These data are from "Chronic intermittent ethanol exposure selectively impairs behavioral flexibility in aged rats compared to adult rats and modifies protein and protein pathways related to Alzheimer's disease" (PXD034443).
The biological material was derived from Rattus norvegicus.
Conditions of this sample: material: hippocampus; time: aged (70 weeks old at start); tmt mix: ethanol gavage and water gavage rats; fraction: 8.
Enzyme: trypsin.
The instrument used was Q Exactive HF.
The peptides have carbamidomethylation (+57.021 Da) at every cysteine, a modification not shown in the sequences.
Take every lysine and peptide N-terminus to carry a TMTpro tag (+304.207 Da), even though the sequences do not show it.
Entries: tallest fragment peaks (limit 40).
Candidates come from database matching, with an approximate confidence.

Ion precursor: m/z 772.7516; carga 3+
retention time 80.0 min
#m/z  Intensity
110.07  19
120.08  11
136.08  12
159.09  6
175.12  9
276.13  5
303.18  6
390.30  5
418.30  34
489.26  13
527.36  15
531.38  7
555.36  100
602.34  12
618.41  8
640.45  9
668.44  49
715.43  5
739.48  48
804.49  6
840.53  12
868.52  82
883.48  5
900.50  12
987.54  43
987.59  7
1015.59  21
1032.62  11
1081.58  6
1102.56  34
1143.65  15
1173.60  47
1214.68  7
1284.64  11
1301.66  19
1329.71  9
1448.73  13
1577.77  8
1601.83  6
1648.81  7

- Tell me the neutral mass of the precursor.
  By the relation M = (m/z − 1.00728) × 3, M is 2315.233 Da.

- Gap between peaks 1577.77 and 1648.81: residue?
  Delta = 71.04; match: alanine (A) (residue mass 71.04).

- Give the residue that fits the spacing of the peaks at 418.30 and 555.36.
  Here the gap is 137.06, a match for histidine (H) with its residue mass of 137.06.

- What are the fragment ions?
  y1 (175.12) | y2 (303.18) | y3 (489.26) | y4 (602.34) | y5 (715.43) | y7 (900.50) | y8 (987.54) | y9 (1102.56) | y10 (1173.60) | y11 (1301.66) | y12 (1448.73) | y13 (1577.77) | y14 (1648.81) | b1 (418.30) | b2 (555.36) | b3 (668.44) | b4 (739.48) | b5 (868.52) | b6 (1015.59) | b7 (1143.65) | b8 (1214.68) | b9 (1329.71) | b12 (1601.83) | y7-NH3 (883.48) | y11-NH3 (1284.64) | a1 (390.30) | a2 (527.36) | a3 (640.45) | a5 (840.53) | a6 (987.59) | internal-FQ (276.13) | immonium H (110.07) | immonium F (120.08) | immonium W (159.09)

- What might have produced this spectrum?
  1. LHLAEFQADSQGLLWQR - 99%

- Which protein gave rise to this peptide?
  UMP-CMP kinase 2, mitochondrial (Cmpk2, D3ZC63), residues 159 to 175.

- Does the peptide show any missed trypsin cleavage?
  No, none.

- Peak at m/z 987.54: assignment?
  The peak at m/z 987.54 is y8: the last 8 residues (SQGLLWQR), charge 1+.